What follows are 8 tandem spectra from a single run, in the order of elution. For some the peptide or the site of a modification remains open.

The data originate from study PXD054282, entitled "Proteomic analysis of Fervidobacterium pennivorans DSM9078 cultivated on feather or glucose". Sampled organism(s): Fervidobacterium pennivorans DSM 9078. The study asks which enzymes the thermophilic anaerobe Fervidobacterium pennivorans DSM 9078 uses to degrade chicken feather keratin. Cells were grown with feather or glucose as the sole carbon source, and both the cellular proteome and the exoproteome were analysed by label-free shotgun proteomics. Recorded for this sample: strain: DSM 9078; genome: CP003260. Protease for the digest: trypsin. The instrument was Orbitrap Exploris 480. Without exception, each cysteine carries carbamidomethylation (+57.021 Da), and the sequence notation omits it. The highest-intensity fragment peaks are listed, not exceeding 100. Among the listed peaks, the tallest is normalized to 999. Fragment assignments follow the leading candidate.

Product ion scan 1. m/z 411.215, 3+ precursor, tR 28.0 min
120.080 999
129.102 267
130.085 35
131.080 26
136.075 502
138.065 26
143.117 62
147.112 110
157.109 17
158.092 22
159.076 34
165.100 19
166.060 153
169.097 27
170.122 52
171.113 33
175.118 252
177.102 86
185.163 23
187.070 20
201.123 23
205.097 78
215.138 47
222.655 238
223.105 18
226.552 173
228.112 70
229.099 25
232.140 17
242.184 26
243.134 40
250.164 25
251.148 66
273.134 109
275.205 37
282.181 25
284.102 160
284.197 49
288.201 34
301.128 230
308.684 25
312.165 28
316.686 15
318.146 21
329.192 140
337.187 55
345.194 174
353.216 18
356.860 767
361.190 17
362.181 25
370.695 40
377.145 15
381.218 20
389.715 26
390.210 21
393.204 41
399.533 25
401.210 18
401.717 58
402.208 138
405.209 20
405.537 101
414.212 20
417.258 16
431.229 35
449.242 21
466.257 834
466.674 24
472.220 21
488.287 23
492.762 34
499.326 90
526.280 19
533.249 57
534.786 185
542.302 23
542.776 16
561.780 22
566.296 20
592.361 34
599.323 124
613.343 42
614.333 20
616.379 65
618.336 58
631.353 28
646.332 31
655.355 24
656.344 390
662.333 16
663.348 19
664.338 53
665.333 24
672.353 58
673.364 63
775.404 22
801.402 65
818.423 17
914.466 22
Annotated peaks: 120.080 (Imm-F), 136.075 (Imm-Y), 157.109 (y1-H2O), 158.092 (y1-NH3), 159.076 (internal EG-CO), 165.100 (y3++), 175.118 (y1), 177.102 (internal GF-CO), 187.070 (internal EG), 205.097 (internal GF), 215.138 (internal IE-CO), 232.140 (y2), 243.134 (internal IE), 251.148 (internal HI), 273.134 (a2), 301.128 (b2), 312.165 (y3-NH3), 316.686 (y5++), 329.192 (y3), 345.194 (y6++), 356.860 (y9+++), 405.209 (prec-H2O+++), 405.537 (prec-NH3+++), 414.212 (b3), 466.257 (y8++), 534.786 (y9++), 672.353 (y6-NH3), 801.402 (y7-NH3), 818.423 (y7)
Proposed peptide: YHIEGFRPGR
ID confidence: 99%

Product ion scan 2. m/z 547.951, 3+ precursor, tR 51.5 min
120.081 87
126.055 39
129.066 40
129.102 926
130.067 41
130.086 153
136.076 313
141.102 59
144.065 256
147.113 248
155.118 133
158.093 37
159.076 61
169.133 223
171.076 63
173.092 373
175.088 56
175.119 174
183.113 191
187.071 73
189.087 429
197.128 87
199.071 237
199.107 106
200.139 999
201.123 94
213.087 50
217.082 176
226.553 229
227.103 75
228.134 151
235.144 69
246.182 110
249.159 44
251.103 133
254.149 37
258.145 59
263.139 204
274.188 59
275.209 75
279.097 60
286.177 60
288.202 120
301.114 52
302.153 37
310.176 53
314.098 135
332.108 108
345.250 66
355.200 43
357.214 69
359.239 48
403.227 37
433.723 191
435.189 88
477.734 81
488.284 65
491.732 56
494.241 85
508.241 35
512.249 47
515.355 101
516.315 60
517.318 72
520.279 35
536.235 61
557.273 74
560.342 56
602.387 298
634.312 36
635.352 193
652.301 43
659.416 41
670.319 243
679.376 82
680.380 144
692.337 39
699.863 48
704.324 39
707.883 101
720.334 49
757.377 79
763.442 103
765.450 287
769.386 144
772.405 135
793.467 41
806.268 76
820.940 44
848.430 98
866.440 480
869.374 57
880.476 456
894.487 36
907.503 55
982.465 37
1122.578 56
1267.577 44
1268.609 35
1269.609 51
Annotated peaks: 120.081 (Imm-F), 136.076 (Imm-Y), 158.093 (y1-NH3), 175.119 (y1), 227.103 (b2-NH3), 288.202 (y2), 359.239 (y3), 488.284 (y4), 520.279 (b4), 634.312 (b5), 635.352 (y5), 699.863 (y11++), 757.377 (y12++), 763.442 (y6), 894.487 (y7), 1122.578 (y9)
Proposed peptide: KDYLNNMKFEALR
ID confidence: 90%

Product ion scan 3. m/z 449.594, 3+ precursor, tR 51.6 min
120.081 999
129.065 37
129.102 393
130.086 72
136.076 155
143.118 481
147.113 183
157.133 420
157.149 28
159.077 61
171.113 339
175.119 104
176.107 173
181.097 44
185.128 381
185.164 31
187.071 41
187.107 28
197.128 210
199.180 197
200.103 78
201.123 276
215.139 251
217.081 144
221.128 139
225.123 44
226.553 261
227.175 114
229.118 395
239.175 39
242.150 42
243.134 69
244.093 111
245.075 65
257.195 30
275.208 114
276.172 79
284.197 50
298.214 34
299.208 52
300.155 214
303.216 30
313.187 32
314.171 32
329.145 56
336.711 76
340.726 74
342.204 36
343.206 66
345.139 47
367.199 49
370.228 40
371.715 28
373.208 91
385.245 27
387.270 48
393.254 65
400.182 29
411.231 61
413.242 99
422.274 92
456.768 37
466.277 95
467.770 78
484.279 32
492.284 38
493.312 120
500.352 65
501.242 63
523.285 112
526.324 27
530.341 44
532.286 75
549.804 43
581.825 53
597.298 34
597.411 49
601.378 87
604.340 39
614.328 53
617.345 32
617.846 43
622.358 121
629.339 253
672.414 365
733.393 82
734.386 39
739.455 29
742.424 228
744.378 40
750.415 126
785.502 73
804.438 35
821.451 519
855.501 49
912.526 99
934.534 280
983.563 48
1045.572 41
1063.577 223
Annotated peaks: 120.081 (Imm-F), 129.102 (y1-H2O), 130.086 (y1-NH3), 147.113 (y1), 157.133 (a2), 185.128 (b2), 257.195 (y2-H2O), 275.208 (y2), 284.197 (b3), 300.155 (internal AVE), 313.187 (internal IAQ), 314.171 (internal EIA), 329.145 (internal AQE), 342.204 (internal VEI), 367.199 (y6-NH3++), 385.245 (a4), 400.182 (internal AQEA), 411.231 (y7++), 413.242 (b4), 422.274 (y3), 467.770 (y8++), 493.312 (y4), 523.285 (y9-H2O++), 526.324 (b5), 532.286 (y9++), 581.825 (y10++), 604.340 (y5-H2O), 617.345 (y11++), 617.846 (y11++ isotope), 622.358 (y5), 733.393 (y6-NH3), 750.415 (y6), 821.451 (y7), 934.534 (y8), 1045.572 (y9-H2O), 1063.577 (y9)
Proposed peptide: IAVEIAQEAFKK
ID confidence: 99%

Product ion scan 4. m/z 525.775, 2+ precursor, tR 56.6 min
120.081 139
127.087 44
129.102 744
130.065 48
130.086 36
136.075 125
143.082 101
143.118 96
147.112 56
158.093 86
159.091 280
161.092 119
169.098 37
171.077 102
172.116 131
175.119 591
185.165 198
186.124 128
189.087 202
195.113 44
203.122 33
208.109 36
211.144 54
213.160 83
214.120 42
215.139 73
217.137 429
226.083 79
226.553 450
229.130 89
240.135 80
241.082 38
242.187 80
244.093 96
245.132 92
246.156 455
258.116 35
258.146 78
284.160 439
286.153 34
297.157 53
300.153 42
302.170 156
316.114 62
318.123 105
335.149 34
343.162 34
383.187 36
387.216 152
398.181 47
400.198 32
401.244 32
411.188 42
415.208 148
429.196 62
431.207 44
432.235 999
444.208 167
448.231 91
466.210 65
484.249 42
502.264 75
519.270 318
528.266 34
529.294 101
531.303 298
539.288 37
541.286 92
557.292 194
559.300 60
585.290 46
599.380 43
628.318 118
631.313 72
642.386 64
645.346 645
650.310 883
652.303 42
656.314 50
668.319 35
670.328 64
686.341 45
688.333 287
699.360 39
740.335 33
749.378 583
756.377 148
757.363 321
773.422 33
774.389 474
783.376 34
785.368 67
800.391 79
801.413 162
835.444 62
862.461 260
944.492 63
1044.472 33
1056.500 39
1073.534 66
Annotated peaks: 158.093 (y1-NH3), 161.092 (a2), 171.077 (b2-H2O), 175.119 (y1), 189.087 (b2), 284.160 (b3-H2O), 302.170 (b3), 318.123 (y2-NH3), 335.149 (y2), 431.207 (y3-NH3), 448.231 (y3), 519.270 (y4), 650.310 (y5), 749.378 (y6), 862.461 (y7)
Proposed peptide: STLVMALCR
ID confidence: 50%
Other contenders: STIVMALCR 50%
The I/L forms fit the peaks equally well.
Further peaks fit a co-eluting peptide: MLKEEGIENVWAR [z=3] - 245.132 (b2), 246.156 (y2), 432.235 (y3), 531.303 (y4), 631.313 (b5), 645.346 (y5), 688.333 (b6), 774.389 (y6), 801.413 (b7), 944.492 (y8), 1073.534 (y9)

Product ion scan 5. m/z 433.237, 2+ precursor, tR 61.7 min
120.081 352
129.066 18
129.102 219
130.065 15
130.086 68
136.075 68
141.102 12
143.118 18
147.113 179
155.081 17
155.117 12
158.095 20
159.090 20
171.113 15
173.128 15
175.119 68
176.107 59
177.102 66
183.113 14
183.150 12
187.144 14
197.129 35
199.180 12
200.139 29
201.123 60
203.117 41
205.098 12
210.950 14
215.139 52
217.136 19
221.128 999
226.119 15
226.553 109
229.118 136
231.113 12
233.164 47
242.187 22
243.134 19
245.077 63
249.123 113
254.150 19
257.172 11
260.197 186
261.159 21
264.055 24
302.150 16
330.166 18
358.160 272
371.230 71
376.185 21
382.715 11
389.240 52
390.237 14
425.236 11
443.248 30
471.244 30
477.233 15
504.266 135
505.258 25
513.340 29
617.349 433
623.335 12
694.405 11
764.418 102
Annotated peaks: 120.081 (Imm-F), 129.102 (y1-H2O), 130.086 (y1-NH3), 147.113 (y1), 201.123 (internal LD-CO), 215.139 (internal EI-CO), 221.128 (a2), 229.118 (internal LD), 231.113 (b2-H2O), 233.164 (internal FL-CO), 242.187 (y2-H2O), 243.134 (internal EI), 245.077 (internal DE), 249.123 (b2), 260.197 (y2), 261.159 (internal FL), 358.160 (internal LDE), 371.230 (y3-H2O), 376.185 (internal FLD), 382.715 (y6++), 389.240 (y3), 471.244 (internal LDEI), 477.233 (b4), 504.266 (y4), 617.349 (y5), 764.418 (y6)
Proposed peptide: TFLDEIK
ID confidence: 99%

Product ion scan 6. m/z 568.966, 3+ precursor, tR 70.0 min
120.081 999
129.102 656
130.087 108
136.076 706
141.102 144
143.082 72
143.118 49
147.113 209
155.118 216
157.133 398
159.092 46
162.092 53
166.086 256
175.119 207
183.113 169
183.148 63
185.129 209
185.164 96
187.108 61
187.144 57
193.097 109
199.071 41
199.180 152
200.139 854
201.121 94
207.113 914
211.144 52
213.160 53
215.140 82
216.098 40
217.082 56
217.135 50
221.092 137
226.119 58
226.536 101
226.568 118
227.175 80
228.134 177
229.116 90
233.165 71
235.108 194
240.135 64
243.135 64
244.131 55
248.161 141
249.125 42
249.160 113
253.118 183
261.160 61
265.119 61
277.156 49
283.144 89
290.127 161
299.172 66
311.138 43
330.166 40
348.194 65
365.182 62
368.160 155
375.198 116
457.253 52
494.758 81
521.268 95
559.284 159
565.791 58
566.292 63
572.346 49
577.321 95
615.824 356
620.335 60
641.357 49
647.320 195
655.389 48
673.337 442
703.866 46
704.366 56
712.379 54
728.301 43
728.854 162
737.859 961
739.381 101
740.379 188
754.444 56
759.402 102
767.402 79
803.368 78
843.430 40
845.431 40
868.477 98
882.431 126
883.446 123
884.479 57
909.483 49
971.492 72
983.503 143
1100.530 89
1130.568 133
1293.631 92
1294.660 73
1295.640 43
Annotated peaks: 120.081 (Imm-F), 129.102 (y1-H2O), 130.087 (y1-NH3), 136.076 (Imm-Y), 147.113 (y1), 200.139 (a2), 228.134 (b2), 248.161 (y2), 299.172 (b3), 330.166 (internal SEI), 348.194 (internal AIY), 565.791 (y9++), 566.292 (y9++ isotope), 577.321 (y5), 647.320 (y10++), 703.866 (y11++), 704.366 (y11++ isotope), 739.381 (y12++), 740.379 (y6), 868.477 (y7), 983.503 (y8), 1130.568 (y9), 1293.631 (y10)
Proposed peptide: NIAIYFDKYSEITK
ID confidence: 99%

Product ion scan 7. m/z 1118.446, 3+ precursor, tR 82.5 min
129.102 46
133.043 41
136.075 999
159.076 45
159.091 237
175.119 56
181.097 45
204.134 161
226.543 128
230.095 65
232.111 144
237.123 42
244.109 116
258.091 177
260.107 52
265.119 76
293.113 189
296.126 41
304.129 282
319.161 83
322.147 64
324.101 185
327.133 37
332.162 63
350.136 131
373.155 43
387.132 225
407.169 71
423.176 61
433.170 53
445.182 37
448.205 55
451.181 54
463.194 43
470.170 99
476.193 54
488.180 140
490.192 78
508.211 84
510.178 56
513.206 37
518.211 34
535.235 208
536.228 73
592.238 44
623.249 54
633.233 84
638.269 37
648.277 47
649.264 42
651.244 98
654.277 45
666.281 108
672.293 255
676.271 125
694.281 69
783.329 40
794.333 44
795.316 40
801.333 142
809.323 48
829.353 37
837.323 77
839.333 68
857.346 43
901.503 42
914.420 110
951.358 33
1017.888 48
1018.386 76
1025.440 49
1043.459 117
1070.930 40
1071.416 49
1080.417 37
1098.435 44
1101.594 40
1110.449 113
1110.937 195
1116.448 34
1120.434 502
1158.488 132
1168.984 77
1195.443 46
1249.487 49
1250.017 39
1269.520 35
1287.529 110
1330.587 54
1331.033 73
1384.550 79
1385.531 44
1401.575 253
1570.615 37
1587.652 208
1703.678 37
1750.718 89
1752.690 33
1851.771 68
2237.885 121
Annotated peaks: 129.102 (y1-H2O), 133.043 (Imm-C(cam)), 136.075 (Imm-Y), 159.076 (b2), 159.091 (Imm-W), 204.134 (y2), 230.095 (internal PC-CO), 232.111 (internal CV-CO), 237.123 (internal TY-CO), 244.109 (internal GW), 258.091 (internal PC), 260.107 (internal CV), 265.119 (internal TY), 293.113 (internal YE), 304.129 (b3-H2O), 319.161 (y3), 324.101 (internal YC), 350.136 (internal YEG), 387.132 (internal PCE), 407.169 (internal GWY), 433.170 (b4-H2O), 448.205 (y4), 451.181 (b4), 488.180 (internal PCET), 490.192 (b5-H2O), 510.178 (internal WYC), 518.211 (y5-NH3), 535.235 (y5), 651.244 (internal PCETY), 654.277 (y6-H2O), 672.293 (y6), 676.271 (b6-H2O), 694.281 (b6), 783.329 (y7-H2O), 794.333 (y13++), 801.333 (y7), 829.353 (a7), 837.323 (internal PCETYW), 839.333 (b7-H2O), 857.346 (b7), 914.420 (y8), 1025.440 (y9-H2O), 1043.459 (y9), 1070.930 (y17++), 1098.435 (b9-H2O), 1110.449 (y18-H2O++), 1110.937 (y18-NH3++), 1116.448 (b9), 1158.488 (y10), 1168.984 (y19++), 1269.520 (y11-H2O), 1287.529 (y11), 1384.550 (y12-NH3), 1401.575 (y12), 1570.615 (y13-NH3), 1587.652 (y13), 1750.718 (y14), 1851.771 (y15), 2237.885 (y18)
Proposed peptide: GTYEGWYCVPCETYWNEDELEHSEDGK
ID confidence: 99%

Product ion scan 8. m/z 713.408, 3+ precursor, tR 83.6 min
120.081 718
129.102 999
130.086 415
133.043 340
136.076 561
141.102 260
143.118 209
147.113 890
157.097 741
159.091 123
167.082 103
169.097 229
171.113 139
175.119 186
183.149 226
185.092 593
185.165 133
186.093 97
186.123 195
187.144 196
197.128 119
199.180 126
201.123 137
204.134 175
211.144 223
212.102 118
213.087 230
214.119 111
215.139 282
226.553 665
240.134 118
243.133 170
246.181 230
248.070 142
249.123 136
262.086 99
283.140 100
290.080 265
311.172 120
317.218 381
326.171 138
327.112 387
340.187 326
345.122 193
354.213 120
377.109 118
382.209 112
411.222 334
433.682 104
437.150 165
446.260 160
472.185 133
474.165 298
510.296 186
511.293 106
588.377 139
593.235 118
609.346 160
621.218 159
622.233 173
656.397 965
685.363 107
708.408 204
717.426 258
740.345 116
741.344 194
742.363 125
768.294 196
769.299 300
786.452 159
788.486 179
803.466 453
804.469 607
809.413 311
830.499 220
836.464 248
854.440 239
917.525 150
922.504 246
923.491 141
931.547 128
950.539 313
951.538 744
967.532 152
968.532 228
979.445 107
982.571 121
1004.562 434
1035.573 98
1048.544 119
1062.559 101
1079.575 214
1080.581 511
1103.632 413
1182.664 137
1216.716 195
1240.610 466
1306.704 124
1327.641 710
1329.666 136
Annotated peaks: 129.102 (y1-H2O), 130.086 (y1-NH3), 141.102 (a2), 147.113 (y1), 169.097 (b2), 246.181 (y2), 283.140 (b3), 311.172 (internal PNV), 354.213 (a4), 382.209 (b4), 656.397 (y12-H2O++), 788.486 (y7), 809.413 (b8), 917.525 (y8), 922.504 (b9), 1004.562 (y9), 1103.632 (y10), 1216.716 (y11)
Proposed peptide: APNVVVNDIIVSEATIEKVK
ID confidence: 99%